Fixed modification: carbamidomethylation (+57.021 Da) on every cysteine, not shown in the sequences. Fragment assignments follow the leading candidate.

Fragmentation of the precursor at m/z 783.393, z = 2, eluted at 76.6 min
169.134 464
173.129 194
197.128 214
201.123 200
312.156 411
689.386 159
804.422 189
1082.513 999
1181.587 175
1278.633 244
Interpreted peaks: 1082.513 y10, 169.134 int PV-CO, 312.156 int PVD, 1278.633 y12, 197.128 int PV, 201.123 b2, 173.129 a2, 804.422 y8, 1181.587 y11
Best match: SLSPVDYDSVAASVR
Chance of being right: 0.90
Mods: none
Calculated mass: 1564.7733 Da
Matched intensity: 95%
Source protein: Alpha-ketoacid dehydrogenase subunit beta (NMQ05_09280, A0ACD4B147)
Protein positions: 240-254

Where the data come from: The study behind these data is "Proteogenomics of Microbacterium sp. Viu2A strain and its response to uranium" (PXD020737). Sample source (organism): Microbacterium sp. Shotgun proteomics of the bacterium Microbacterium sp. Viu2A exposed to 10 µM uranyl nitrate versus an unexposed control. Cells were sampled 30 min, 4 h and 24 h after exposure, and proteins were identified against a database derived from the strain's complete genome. Sample details: strain: Viu2A. The proteins had been digested by trypsin. Instrument for these spectra: Q Exactive HF.